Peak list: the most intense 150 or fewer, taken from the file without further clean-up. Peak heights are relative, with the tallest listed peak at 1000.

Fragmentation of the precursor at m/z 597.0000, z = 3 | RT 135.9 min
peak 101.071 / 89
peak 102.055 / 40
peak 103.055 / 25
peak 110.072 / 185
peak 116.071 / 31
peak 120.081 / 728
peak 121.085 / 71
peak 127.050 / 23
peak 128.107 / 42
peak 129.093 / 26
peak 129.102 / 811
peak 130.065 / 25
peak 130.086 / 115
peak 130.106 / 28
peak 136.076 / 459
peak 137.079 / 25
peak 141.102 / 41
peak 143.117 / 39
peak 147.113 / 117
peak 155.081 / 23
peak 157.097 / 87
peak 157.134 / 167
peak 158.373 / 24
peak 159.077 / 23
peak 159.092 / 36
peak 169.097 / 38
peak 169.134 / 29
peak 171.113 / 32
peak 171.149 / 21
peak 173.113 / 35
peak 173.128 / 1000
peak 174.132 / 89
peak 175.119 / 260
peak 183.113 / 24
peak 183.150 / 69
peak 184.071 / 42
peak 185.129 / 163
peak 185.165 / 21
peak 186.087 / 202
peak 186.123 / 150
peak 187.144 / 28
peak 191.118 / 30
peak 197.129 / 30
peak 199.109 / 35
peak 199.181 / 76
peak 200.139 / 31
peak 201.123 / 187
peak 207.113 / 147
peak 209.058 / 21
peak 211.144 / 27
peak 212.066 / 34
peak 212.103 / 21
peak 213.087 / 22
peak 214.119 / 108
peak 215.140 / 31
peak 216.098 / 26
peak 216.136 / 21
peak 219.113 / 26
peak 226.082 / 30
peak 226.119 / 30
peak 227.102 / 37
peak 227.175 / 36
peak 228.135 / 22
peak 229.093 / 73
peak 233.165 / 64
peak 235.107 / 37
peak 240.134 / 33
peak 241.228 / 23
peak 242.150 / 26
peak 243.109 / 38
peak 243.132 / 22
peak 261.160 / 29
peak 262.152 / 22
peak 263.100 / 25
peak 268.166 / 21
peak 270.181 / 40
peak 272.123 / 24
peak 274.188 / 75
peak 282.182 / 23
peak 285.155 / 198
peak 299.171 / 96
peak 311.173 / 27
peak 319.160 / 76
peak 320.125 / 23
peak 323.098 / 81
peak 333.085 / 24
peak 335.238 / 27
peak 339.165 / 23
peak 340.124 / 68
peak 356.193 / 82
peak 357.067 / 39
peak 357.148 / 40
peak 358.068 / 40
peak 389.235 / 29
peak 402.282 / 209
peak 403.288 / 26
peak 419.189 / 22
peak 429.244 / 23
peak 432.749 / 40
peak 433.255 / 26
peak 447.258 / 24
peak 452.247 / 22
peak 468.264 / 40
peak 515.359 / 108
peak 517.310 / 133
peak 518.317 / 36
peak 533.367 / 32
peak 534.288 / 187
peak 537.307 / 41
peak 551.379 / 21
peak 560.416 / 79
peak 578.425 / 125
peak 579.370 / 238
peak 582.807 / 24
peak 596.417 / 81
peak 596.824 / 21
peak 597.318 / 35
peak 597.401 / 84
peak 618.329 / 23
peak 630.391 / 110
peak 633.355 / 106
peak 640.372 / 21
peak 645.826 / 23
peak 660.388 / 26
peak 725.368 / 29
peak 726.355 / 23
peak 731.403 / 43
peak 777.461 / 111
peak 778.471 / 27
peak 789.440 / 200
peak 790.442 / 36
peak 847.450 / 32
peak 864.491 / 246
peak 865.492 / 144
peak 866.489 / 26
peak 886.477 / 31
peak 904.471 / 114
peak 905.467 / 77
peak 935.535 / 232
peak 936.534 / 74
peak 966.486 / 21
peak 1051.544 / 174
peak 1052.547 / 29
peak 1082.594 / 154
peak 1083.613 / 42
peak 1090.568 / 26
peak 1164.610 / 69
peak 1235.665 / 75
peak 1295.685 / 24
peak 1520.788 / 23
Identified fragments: [(147.113, "y1"), (319.160, "y3"), (447.258, "y4"), (534.288, "y5"), (633.355, "y6"), (789.440, "y8"), (904.471, "y9"), (1051.544, "y10"), (1235.665, "y12"), (618.329, "y12 2+"), (157.097, "b2"), (270.181, "b3"), (130.086, "y1-NH3"), (429.244, "y4-H2O"), (537.307, "b6-NH3"), (129.102, "a2"), (272.123, "internal DGV"), (285.155, "internal ANV"), (299.171, "internal IAN"), (320.125, "internal FDG"), (356.193, "internal ANVA"), (120.081, "F immonium"), (121.085, "F immonium isotope"), (130.106, "a2 isotope"), (790.442, "y8 isotope"), (905.467, "y9 isotope"), (1052.547, "y10 isotope")]
Peptide call: GVIANVALFDGVVSKGDK, 99%
Elemental formula: C80H133N21O25
Precursor mass error: +0.0 ppm
Share of listed intensity explained: 30%
From protein: Translation factor GUF1, mitochondrial (GUF1, Q8N442)
Species: Homo sapiens
Order not fixed by the main ion series: G1-V2, A4-V6, A7-L8, G11-V12, G16-D17

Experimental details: Biological source: Homo sapiens. The sample: strain: primary human umbilical vein endothelial cells (HUVEC); material: cells; extract: nuclear protein fraction; treatment: untreated control; method: Q Exactive, data-dependent label-free. Protein cleavage by trypsin. Which fragmentation method? HCD.